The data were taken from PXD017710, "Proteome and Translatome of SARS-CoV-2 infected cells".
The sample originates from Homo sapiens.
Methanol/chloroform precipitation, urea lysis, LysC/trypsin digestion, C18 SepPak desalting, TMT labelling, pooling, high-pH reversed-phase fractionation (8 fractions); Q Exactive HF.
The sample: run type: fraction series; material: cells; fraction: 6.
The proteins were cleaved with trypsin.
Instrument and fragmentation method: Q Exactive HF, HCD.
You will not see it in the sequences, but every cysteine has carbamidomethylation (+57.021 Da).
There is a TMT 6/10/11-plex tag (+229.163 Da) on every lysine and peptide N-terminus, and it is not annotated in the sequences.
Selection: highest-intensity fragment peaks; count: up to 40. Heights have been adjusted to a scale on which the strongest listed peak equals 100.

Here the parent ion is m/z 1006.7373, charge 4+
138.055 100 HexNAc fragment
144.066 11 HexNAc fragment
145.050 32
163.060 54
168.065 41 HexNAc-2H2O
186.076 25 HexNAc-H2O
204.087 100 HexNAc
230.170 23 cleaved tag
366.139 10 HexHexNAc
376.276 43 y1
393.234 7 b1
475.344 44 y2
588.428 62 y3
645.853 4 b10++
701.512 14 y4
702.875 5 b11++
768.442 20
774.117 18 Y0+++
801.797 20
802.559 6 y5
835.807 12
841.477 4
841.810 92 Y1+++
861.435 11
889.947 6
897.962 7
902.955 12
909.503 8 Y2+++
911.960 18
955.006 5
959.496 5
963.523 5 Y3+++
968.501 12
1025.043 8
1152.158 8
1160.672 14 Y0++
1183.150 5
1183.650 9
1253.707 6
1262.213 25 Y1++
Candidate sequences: {"YTGTRPSNLAN(HexNAc2Hex8)NTILVK with an M+1 precursor": 0.90}
Modified residues: an N-glycan of composition HexNAc2Hex8 on N11
Theoretical neutral mass: 4021.9130 Da
Share of listed intensity explained: 72%
Backbone bonds with an ion: 8 of 16
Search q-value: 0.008
Precursor neutral mass: 4022.920 Da (M+1 peak)
Residues the ladder does not order: T2-A10